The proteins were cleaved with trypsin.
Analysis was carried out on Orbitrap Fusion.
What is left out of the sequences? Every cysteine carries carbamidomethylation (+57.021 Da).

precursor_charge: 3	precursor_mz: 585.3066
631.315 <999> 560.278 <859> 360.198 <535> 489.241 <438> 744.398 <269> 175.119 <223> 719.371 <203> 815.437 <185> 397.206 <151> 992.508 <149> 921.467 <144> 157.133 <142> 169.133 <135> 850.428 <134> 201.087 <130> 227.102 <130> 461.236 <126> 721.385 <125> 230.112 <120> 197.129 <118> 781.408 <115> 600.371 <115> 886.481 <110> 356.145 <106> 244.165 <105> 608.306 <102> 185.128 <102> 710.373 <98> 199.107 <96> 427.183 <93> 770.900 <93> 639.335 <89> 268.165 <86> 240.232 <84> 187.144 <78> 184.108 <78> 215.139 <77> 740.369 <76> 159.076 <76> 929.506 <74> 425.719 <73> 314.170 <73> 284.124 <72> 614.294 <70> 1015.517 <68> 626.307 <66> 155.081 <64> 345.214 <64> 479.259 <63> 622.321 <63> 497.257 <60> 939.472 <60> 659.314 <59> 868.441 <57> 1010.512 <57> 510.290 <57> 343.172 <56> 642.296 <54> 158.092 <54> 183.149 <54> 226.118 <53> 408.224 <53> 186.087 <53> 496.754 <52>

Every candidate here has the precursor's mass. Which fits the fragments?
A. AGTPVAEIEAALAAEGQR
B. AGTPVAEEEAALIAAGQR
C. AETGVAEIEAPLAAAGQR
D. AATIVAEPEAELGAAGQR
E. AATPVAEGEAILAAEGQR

It's A: AGTPVAEIEAALAAEGQR.

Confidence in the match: firm, 99%
Assigned peaks:
157.133 → int. AL-CO
158.092 → y1-NH3+
159.076 → int. GT
169.133 → int. PV-CO
175.119 → y1+
185.128 → int. AL
186.087 → int. GQ
197.129 → int. PV
199.107 → int. TP
201.087 → int. AE
230.112 → b3+
268.165 → int. PVA
314.170 → int. AEI
343.172 → y3-NH3+
360.198 → y3+
397.206 → int. PVAE
408.224 → y8++
479.259 → b6-H2O+
489.241 → y4+
510.290 → int. PVAEI
560.278 → y5+
608.306 → b7-H2O+
614.294 → y6-NH3+
626.307 → b7+
631.315 → y6+
639.335 → int. PVAEIE
721.385 → b8-H2O+
744.398 → y7+
815.437 → y8+
850.428 → b9-H2O+
868.441 → b9+
886.481 → y9+
921.467 → b10-H2O+
939.472 → b10+
992.508 → b11-H2O+
1010.512 → b11+
1015.517 → y10+